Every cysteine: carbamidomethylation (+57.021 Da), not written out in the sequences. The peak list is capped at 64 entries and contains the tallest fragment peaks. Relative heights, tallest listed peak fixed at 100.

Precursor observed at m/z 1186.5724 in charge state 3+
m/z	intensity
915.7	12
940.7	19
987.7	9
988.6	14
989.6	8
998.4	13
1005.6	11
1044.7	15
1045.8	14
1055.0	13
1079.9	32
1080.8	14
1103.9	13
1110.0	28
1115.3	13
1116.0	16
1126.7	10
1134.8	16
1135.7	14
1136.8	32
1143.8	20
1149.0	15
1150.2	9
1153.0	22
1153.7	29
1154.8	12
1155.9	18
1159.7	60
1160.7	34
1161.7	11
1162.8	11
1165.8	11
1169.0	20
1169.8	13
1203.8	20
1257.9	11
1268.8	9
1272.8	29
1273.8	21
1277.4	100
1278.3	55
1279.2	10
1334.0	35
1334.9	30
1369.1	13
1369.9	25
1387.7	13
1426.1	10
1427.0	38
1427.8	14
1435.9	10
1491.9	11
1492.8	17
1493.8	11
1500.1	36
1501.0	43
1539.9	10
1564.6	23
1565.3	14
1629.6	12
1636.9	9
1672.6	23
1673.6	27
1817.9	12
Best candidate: LTSEEFNAIFTFYDKDGSGYIDENELDALLK [99%]
Modified residues: none | Molecular formula: C161H237N35O56 | Precursor error: +5.1 ppm | Matched intensity: 46% | Backbone bonds with an ion: 16 of 30 | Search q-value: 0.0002 | From protein: Calretinin (Calb2, Q08331) | Location: 195-225 | Stretches of unproven order: L1-T2, S3-E4, F6-A8, T11-F12, K15-D16, G17-S18, N24-K31
Matched peaks: 915.7 y8, 940.7 y17++, 988.6 b9-NH3, 989.6 b9-NH3 iso1, 998.4 y18++, 1005.6 b9, 1044.7 y9, 1079.9 y19++, 1134.8 b20-H2O++ or b10-H2O, 1143.8 b20++, 1159.7 y10, 1160.7 y10 iso1, 1203.8 y21++, 1257.9 b22++, 1272.8 y11, 1273.8 y11 iso1, 1277.4 y22++, 1334.0 y23++, 1435.9 y12, 1492.8 y13, 1493.8 y13 iso1, 1500.1 y26++, 1564.6 y27++, 1636.9 y15, 1672.6 y29++

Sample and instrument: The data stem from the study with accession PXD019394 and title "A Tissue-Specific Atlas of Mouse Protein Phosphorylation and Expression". The biological source of the sample is Mus musculus. The sample: run type: fraction series; material: brain; extract: whole proteome, in-gel tryptic digest; fraction: 10. Digestion protease: trypsin. The instrument in this experiment was LTQ Orbitrap; ions were fragmented by CID. Fragments were measured at unit resolution, so match them within 0.5 m/z.